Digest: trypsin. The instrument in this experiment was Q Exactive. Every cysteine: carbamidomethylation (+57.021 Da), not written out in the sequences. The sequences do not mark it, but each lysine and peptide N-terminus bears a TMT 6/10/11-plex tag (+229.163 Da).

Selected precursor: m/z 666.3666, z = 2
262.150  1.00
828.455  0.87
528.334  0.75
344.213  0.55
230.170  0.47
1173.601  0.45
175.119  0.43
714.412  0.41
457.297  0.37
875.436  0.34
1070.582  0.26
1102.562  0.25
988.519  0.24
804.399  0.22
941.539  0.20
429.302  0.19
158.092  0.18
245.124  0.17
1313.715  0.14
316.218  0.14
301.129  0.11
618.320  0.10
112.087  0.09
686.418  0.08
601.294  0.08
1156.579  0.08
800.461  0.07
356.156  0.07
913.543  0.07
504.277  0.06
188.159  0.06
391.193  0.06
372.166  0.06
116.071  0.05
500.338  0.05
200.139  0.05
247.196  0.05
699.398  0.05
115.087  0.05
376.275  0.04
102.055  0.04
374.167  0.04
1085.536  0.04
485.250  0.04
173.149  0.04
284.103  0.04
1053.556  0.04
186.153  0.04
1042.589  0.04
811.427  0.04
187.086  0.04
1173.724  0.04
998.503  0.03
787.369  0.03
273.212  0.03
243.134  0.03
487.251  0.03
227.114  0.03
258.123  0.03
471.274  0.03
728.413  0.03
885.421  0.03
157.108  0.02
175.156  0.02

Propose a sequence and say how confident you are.
NLAWNIESR
ID confidence: 99%

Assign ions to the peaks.
| m/z | ion |
|---|---|
| 102.055 | imm(E) |
| 112.087 | imm(R-NH3) |
| 157.108 | y1-H2O |
| 158.092 | y1-NH3 |
| 175.119 | y1 |
| 230.170 | cleaved tag |
| 243.134 | int. IE |
| 245.124 | y2-NH3 |
| 258.123 | int. AW |
| 262.150 | y2 |
| 301.129 | int. WN |
| 316.218 | a1 |
| 344.213 | b1 |
| 372.166 | int. AWN |
| 374.167 | y3-NH3 |
| 391.193 | y3 |
| 429.302 | a2 |
| 457.297 | b2 |
| 485.250 | int. LAWN |
| 487.251 | y4-NH3 |
| 500.338 | a3 |
| 504.277 | y4 |
| 528.334 | b3 |
| 601.294 | y5-NH3 |
| 618.320 | y5 |
| 686.418 | a4 |
| 714.412 | b4 |
| 787.369 | y6-NH3 |
| 800.461 | a5 |
| 804.399 | y6 |
| 811.427 | b5-NH3 |
| 828.455 | b5 |
| 875.436 | y7 |
| 913.543 | a6 |
| 941.539 | b6 |
| 988.519 | y8 |
| 1042.589 | a7 |
| 1053.556 | b7-NH3 |
| 1070.582 | b7 |

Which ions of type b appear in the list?
b1, b2, b3, b4, b5, b6 and b7.

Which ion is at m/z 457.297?
m/z 457.297, ion b2, the first 2 residues (NL), charge 1+.

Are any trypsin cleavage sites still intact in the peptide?
The peptide contains none.